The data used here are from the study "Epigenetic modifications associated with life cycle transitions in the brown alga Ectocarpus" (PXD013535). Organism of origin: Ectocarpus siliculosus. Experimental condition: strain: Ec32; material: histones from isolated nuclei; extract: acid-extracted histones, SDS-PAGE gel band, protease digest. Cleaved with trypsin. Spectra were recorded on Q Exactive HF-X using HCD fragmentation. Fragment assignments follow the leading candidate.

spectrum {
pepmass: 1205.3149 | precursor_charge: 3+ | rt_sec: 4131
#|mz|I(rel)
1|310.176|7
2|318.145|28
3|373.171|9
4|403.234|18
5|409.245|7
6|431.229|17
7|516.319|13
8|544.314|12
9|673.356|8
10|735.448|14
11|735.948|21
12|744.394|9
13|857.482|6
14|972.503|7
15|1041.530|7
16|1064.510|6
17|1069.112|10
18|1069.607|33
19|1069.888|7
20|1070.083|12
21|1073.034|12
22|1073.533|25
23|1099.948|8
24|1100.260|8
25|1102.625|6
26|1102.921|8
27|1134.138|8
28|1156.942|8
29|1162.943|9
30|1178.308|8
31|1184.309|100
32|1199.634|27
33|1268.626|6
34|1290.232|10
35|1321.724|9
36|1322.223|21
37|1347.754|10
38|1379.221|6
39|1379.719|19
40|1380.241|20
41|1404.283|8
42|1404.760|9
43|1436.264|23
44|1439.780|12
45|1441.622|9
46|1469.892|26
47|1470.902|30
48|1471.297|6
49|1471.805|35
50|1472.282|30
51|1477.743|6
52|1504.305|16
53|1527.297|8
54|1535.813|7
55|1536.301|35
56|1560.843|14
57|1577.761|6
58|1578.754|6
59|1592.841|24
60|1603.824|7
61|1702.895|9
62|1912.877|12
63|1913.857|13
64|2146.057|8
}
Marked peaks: 310.18: y2 +YK; 409.25: y3 +V; 1469.89: y12; 735.45: y12++; 1069.11: y18++; 1321.72: y22++; 1471.30: y25++ +ALD; 1535.81: y26++ +E; 318.15: b3 +GPY; 431.23: b4 +L; 544.31: b5 +L; 673.36: b6 +E; 744.39: b7 +A; 857.48: b8 +L; 972.50: b9 +D; 1073.03: b19++; 1527.30: y26-NH3++; 1064.51: b19-NH3++; 403.23: a4; 516.32: a5; 1199.63: p-NH3+++; 735.95: y12++ isotope; 1073.53: b19++ isotope; 1322.22: y22++ isotope; 1470.90: y12 isotope
Likeliest peptide: GPYLLEALDTM[+15.9949]KEPTRPTDKPLRLPLQDVYK 90%
Modified residues: oxidation on M11 | Formula: C163H265N41O49S | Theoretical neutral mass: 3612.9226 Da | Mass error: +0.1 ppm | Bonds covered: 11 of 30 | Source protein: Elongation factor 1-alpha (EEF1A2, D7FZS6)